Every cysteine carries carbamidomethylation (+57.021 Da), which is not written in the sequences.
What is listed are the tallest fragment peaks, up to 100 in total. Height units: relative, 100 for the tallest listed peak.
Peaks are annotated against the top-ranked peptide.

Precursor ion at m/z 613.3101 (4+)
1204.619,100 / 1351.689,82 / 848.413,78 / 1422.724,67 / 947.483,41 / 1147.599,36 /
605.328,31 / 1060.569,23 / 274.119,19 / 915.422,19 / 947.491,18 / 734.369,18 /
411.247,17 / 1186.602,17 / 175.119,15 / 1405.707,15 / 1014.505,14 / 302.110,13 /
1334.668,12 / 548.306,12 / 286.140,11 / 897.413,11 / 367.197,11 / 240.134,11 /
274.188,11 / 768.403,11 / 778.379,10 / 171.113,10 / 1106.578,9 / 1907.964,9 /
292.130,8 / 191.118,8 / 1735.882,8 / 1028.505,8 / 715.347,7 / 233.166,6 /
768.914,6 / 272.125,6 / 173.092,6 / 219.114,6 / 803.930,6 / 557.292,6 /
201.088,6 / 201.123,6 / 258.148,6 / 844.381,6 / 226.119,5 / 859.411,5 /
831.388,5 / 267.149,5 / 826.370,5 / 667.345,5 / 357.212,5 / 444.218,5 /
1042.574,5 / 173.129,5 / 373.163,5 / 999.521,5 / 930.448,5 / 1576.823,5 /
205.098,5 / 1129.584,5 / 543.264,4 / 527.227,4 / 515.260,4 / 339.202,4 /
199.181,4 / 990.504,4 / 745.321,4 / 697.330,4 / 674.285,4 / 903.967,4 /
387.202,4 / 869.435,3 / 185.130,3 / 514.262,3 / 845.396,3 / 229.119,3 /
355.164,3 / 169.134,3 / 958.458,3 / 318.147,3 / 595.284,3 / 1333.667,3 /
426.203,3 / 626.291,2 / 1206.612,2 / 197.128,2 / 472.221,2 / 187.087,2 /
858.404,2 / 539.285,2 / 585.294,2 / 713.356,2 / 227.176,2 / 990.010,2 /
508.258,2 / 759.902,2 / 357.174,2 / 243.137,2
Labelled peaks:
mz,ion
171.11,b2
173.09,internal AT
173.13,internal SL-CO
175.12,y1
185.13,internal AL
191.12,internal AF-CO
201.09,internal AE
201.12,internal SL
205.10,internal FG
219.11,internal AF
229.12,internal ID
258.15,a3
272.13,internal AEA
274.12,internal FGS-H2O
274.19,y2
286.14,b3
292.13,internal FGS
357.21,internal GSLV
411.25,y3
472.22,b4
548.31,y4
605.33,y5
626.29,b6-H2O
667.35,y12-H2O^2+
697.33,b7-H2O
715.35,b7
734.37,y6
759.90,y14-NH3^2+
768.40,y14^2+
803.93,y15^2+
826.37,b8-H2O
831.39,y7-NH3
844.38,b8
848.41,y7
897.41,b9-H2O
903.97,y17^2+
915.42,b9
930.45,y8-NH3
947.48,y8
990.01,y19^2+
990.50,y19^2+ M+1
1028.51,b10
1060.57,y9
1129.58,y10-H2O
1147.60,y10
1186.60,y11-H2O
1204.62,y11
1333.67,y12-H2O
1334.67,y12-NH3
1351.69,y12
1405.71,y13-NH3
1422.72,y13
1735.88,y16
1907.96,y18
Rank 1: GIDWATAEALAFGSLVNEGHHVR
P(correct): 0.99
Close rivals: none found
Mods: none; Monoisotopic mass: 2449.2139 Da; Mass error: -1.0 ppm; Matched intensity: 78%; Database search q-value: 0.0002; Protein: Transketolase-like pyrimidine-binding domain-containing protein (SMACR_04160, A0A8S8ZP83); Protein positions: 86-108; Organism: Sordaria macrospora; Observed mass: 2449.211 Da; Order not shown by the fragments: G1-I2

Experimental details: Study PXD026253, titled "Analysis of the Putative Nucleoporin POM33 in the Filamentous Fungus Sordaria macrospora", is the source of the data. This one is from Sordaria macrospora. The study asks which proteins interact with the putative nucleoporin POM33 in Sordaria macrospora, and whether it anchors the STRIPAK complex. TagRFP-T pulldowns from a POM33-TagRFP-T complemented deletion strain were compared with a free TagRFP-T control strain, with three biological replicates in two independent experiments, followed by label-free quantification. Mycelium grown 3 d in liquid BMM; anti-TagRFP-T immunoprecipitation on Protein G Dynabeads; SDS-PAGE, lanes cut into 4 pieces, tryptic in-gel digestion, C18 StageTips; nanoLC C18 94 min gradient, Q Exactive HF, top10 HCD DDA; MaxQuant LFQ. Sample details: material: mycelium; medium: biomalt maize medium (BMM), liquid; time: 3 days growth; extract: anti-TagRFP-T pulldown, in-gel tryptic digest. Proteins were digested with trypsin. The instrument was Q Exactive HF. Fragment m/z values are singly charged equivalents where a charge could be assigned, and as recorded otherwise.